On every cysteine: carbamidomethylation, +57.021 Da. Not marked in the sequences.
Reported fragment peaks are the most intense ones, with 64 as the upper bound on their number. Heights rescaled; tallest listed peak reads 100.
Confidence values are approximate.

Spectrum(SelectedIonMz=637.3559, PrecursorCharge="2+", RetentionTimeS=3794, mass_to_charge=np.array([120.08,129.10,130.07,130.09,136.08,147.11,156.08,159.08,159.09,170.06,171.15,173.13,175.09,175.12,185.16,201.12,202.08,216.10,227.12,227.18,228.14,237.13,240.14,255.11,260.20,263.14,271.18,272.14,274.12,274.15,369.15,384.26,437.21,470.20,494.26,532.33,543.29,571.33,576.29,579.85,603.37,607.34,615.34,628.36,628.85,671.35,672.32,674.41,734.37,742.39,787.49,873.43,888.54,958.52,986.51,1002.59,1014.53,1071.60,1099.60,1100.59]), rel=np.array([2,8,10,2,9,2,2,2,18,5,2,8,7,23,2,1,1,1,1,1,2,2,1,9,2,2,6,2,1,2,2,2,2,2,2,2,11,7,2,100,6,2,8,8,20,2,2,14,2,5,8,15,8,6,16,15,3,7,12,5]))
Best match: DRNTLAAMLIR, 99%
Modifications: none; Error: +0.0 ppm; Matched intensity: 70%; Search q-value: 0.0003; Protein: Bifunctional ligase/repressor BirA (birA, P06709); Location: 234-244; Peptide ends: one end was not made by the enzyme; Residues whose order the peaks leave open: none
Fragment annotation:
  175.12 y1
  216.10 internal-NT
  227.18 internal-LI
  255.11 b2-17
  271.18 y2-17
  272.14 b2
  369.15 b3-17
  384.26 y3-17
  437.21 b8^2
  470.20 b4-17
  532.33 y4
  571.33 y10-17^2
  579.85 y10^2
  603.37 y5
  628.36 precursor-18^2
  628.85 precursor-17^2
  671.35 b6
  674.41 y6
  742.39 b7
  787.49 y7
  873.43 b8
  888.54 y8
  958.52 a9
  986.51 b9
  1002.59 y9
  1071.60 a10
  1099.60 b10

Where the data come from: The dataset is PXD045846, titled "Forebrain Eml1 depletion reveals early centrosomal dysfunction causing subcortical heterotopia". Source organism: Mus musculus. Conditions of this sample: strain: Neuro2A; material: cells; genotype: BioID-EML1 wild type; treatment: biotin; dose: 0.05 mM; extract: streptavidin pull-down of biotinylated proteins. Protease: trypsin. The instrument in this experiment was Q Exactive; ions were fragmented by HCD.